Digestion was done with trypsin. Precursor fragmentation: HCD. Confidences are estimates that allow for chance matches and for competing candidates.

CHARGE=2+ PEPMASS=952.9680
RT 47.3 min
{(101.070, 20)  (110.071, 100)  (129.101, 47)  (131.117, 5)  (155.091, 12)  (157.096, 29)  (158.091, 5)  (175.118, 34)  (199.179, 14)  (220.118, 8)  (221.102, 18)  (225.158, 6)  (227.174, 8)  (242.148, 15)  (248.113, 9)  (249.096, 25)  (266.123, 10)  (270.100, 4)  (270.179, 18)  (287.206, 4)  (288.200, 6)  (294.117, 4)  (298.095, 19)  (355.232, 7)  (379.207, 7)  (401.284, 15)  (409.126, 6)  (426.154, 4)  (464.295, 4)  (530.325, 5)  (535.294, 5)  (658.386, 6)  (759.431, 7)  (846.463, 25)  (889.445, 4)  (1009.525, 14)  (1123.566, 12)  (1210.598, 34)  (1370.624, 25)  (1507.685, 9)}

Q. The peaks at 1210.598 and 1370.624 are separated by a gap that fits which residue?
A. Observed 160.026, residue mass 160.031, matched to cysteine (C) with carbamidomethylation.

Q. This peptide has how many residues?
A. Number of residues: 15.

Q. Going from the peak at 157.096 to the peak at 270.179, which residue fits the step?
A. The separation is 113.083, consistent with leucine or isoleucine (L/I) at residue mass 113.084.

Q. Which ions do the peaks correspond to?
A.
175.12	y1
288.20	y2
401.28	y3
530.33	y4
658.39	y5
759.43	y6
846.46	y7
1009.53	y8
1123.57	y9
1210.60	y10
1370.62	y11
1507.69	y12
157.10	b1
270.18	b2
535.29	b4
158.09	y1-NH3
129.10	a1
199.18	internal LL-CO
227.17	internal LL
242.15	internal IQ
266.12	internal QH
270.10	internal HC[+57.0215]-CO
298.10	internal HC[+57.0215]
379.21	internal IQH
426.15	internal QHC[+57.0215]
101.07	imm Q
110.07	imm H

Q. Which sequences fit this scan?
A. [+43.0058]-IIQHC[+57.0215]SNYSTQELLR
Match confidence: 99%